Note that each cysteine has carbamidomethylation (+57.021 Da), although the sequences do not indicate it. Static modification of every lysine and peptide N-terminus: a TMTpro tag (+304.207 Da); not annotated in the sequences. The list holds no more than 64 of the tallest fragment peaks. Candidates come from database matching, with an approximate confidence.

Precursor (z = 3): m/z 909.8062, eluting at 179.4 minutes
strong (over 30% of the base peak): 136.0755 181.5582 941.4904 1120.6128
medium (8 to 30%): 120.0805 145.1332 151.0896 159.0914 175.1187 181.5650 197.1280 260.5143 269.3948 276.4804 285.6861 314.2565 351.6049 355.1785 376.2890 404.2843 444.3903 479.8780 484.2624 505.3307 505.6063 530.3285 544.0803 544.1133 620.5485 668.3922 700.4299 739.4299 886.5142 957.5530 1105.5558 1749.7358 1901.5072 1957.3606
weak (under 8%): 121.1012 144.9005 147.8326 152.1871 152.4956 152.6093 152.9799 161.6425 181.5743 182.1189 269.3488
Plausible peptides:
1) VTYASDYFDQLYAWAVELIR, probability 99%
Monoisotopic mass: 2726.3917 Da | Matched intensity: 47% | Cleavages seen: 11 of 19 | Residues whose order the peaks leave open: S5-D6, Y7-L11, A15-V16, E17-I19
Interpreted peaks:
mz,ion
175.1187,y1
530.3285,y4
700.4299,y6
886.5142,y7
957.5530,y8
1120.6128,y9
404.2843,b1
505.3307,b2
668.3922,b3
739.4299,b4
941.4904,b6
376.2890,a1
120.0805,immonium F
136.0755,immonium Y
159.0914,immonium W

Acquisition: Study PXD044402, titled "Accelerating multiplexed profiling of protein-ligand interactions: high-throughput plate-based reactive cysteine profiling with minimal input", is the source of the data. The sample comes from Homo sapiens. Experimental condition: strain: HEK293T; material: cell lysate; extract: DBIA-labelled cysteine peptides, streptavidin enrichment. Proteins were digested with trypsin. Precursors were fragmented using HCD; instrument: Orbitrap Eclipse.